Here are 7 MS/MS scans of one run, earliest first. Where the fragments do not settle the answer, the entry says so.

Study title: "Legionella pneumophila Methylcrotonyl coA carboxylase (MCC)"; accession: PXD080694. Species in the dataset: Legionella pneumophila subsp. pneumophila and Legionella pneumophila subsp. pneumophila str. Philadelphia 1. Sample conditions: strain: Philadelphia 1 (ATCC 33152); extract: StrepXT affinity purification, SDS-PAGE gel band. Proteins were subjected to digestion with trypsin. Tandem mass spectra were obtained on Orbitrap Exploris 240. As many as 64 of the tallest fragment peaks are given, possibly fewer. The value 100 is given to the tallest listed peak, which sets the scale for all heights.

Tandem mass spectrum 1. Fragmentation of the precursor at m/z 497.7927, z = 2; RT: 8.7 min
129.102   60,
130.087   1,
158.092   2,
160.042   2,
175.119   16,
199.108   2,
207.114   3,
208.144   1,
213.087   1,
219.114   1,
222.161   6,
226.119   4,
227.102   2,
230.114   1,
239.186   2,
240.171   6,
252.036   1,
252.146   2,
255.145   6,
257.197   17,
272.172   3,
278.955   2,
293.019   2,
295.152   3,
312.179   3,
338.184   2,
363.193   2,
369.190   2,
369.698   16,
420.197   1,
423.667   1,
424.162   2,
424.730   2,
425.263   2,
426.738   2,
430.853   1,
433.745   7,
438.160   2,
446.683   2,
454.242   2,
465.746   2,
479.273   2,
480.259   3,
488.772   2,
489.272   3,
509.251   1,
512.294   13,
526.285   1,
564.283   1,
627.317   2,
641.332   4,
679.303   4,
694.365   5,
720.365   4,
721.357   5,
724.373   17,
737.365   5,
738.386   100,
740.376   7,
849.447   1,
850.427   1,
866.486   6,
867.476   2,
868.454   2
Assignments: none made
Top candidate: no peptide assigned

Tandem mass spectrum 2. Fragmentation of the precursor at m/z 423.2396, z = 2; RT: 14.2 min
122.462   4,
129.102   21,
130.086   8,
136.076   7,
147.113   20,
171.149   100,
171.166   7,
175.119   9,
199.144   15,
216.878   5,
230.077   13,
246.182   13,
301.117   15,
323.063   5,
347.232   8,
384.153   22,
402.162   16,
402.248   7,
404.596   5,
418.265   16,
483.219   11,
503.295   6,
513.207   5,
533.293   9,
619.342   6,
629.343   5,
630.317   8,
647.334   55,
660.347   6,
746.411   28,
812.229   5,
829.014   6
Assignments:
  147.113 y1+
  246.182 y2+
  347.232 y3+
  418.265 y4+
  533.293 y5+
  647.334 y6+
  746.411 y7+
  199.144 b2+
  129.102 y1-H2O+
  130.086 y1-NH3+
  630.317 y6-NH3+
  171.149 a2+
  230.077 internal ND
  301.117 internal NDA
  402.162 internal NDAT
Top candidate: VVNDATVK
Confidence: 0.99
Modified residues: none | Theoretical neutral mass: 844.4654 Da | Mass error: -0.9 ppm | Bond coverage: 7 of 7

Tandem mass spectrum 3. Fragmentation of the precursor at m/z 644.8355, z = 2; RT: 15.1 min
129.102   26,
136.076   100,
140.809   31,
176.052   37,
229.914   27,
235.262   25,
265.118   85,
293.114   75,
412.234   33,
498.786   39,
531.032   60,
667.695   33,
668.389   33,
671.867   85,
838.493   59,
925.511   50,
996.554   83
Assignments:
  412.234 y4+
  668.389 y6+
  838.493 y8+
  925.511 y9+
  996.554 y10+
  498.786 y10++
  293.114 b2+
  129.102 y1-H2O+
  265.118 a2+
  136.076 imm. Y
Top candidate: YEASGIAK(+57.02)HGAK
Confidence: 0.40

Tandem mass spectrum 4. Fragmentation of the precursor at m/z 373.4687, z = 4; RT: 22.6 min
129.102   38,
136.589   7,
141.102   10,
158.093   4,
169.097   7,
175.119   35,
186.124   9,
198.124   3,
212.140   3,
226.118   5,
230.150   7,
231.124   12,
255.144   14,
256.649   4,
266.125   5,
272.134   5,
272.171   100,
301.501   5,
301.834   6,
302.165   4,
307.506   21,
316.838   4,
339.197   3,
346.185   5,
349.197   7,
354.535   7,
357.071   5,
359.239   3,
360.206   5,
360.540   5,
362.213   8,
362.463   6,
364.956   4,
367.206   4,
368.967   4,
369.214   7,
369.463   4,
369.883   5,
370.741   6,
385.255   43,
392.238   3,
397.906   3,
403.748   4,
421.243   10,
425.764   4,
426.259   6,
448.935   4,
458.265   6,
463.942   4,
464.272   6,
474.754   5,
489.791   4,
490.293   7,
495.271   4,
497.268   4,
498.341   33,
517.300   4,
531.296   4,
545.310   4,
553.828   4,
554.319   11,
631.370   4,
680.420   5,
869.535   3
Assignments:
  175.119 y1+
  272.171 y2+
  136.589 y2++
  385.255 y3+
  498.341 y4+
  370.741 y6++
  631.370 y10++
  421.243 y10+++
  463.942 y11+++
  230.150 b2+
  367.206 b3+
  495.271 b4+
  497.268 b8++
  158.093 y1-NH3+
  255.144 y2-NH3+
  426.259 y7-NH3++
  490.293 y8-NH3++
  554.319 y9-NH3++
  212.140 b2-H2O+
  349.197 b3-H2O+
  368.967 precursor-H2O++++
  369.214 precursor-NH3++++
  266.125 internal HQ
  369.463 precursor-NH3++++ M+1
  464.272 y11+++ M+1
Top candidate: TKHQQQGK(+57.02)LLPR
Confidence: 0.75

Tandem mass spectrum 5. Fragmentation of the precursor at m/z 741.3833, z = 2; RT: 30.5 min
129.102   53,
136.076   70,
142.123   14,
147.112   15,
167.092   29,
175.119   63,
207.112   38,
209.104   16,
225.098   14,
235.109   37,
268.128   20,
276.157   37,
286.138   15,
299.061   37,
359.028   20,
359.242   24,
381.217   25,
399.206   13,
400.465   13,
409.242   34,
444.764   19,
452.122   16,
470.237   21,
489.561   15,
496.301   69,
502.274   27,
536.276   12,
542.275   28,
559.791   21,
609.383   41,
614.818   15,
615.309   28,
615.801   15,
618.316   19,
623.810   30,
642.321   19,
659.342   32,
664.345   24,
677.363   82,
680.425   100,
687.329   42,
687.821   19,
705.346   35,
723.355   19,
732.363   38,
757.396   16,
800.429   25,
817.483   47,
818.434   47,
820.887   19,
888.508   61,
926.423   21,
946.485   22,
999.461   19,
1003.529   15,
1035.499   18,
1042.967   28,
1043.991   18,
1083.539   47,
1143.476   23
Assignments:
  147.112 y1+
  276.157 y2+
  618.316 y6+
  705.346 y7+
  818.434 y8+
  946.485 y9+
  1083.539 y10+
  542.275 y10++
  286.138 b2+
  536.276 b4+
  664.345 b5+
  129.102 y1-H2O+
  687.329 y7-H2O+
  800.429 y8-H2O+
  268.128 b2-H2O+
  381.217 b3-H2O+
Top candidate: EK(+27.99)IHQISLGGDEK
Confidence: 0.70
Not ruled out: (+27.99)-EKIHQISLGGDEK 0.15
The peaks do not settle the modification site.

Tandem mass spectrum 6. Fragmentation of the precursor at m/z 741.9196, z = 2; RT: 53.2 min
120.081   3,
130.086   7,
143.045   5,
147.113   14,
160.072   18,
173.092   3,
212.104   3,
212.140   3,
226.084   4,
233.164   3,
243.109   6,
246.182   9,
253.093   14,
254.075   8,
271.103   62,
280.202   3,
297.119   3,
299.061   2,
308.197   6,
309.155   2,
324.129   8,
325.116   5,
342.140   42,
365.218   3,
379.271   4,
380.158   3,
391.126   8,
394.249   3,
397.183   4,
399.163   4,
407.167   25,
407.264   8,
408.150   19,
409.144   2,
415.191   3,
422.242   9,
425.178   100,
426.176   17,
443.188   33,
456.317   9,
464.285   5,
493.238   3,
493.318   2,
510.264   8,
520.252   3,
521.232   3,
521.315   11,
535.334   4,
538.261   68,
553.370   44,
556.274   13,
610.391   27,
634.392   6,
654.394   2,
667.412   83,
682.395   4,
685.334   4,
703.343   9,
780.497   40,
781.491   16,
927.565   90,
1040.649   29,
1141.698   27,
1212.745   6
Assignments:
  147.113 y1+
  246.182 y2+
  456.317 y4+
  553.370 y5+
  610.391 y6+
  667.412 y7+
  780.497 y8+
  927.565 y9+
  464.285 y9++
  1040.649 y10+
  1141.698 y11+
  143.045 b1+
  271.103 b2+
  342.140 b3+
  443.188 b4+
  556.274 b5+
  703.343 b6+
  130.086 y1-NH3+
  253.093 b2-H2O+
  254.075 b2-NH3+
  324.129 b3-H2O+
  325.116 b3-NH3+
  425.178 b4-H2O+
  538.261 b5-H2O+
  685.334 b6-H2O+
  243.109 a2+
  415.191 a4+
  173.092 internal AT
  212.104 internal GGP
  308.197 internal PPL
  309.155 internal GGPP
  365.218 internal GPPL
  407.264 internal PPLV
  120.081 imm. F
Top candidate: (+27.99)-NQATIFLGGPPLVK
Confidence: 0.90
Modified residues: formylation on the N-terminus | Theoretical neutral mass: 1481.8242 Da | Mass error: +0.3 ppm | Bond coverage: 12 of 13

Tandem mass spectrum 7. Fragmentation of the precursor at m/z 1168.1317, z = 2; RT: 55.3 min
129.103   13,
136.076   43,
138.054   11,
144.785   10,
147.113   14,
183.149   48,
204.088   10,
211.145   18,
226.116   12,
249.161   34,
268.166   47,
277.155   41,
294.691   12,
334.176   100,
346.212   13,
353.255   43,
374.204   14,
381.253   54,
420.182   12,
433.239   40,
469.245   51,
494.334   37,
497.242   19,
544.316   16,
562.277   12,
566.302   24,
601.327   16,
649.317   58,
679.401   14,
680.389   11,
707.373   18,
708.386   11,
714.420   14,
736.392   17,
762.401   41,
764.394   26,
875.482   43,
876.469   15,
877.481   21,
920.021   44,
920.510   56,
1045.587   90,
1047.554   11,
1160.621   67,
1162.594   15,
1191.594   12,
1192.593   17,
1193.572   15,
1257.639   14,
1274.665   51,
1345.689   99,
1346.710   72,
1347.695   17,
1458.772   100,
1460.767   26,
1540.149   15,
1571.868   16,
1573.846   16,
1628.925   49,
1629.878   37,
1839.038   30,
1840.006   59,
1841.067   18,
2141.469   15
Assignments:
  147.113 y1+
  876.469 y8+
  1160.621 y11+
  1274.665 y12+
  1345.689 y13+
  1458.772 y14+
  1571.868 y15+
  1628.925 y16+
  1839.038 y18+
  920.021 y18++
  277.155 b2+
  334.176 b3+
  497.242 b4+
  707.373 b6+
  764.394 b7+
  877.481 b8+
  1346.710 b13+
  129.103 y1-H2O+
  1257.639 y12-NH3+
  249.161 a2+
  469.245 a4+
  183.149 internal PI-CO
  211.145 internal PI
  268.166 internal PIG
  494.334 internal PIGII
  136.076 imm. Y
Top candidate: LYGYPIGIIANNGILFS(-18.01)ESALK
Confidence: 0.35
Not ruled out: LYGYPIGIIANNGILFSES(-18.01)ALK 0.35; LYGYPIGIIANNGILFSE(-18.01)SALK 0.15
The peaks do not settle the modification site.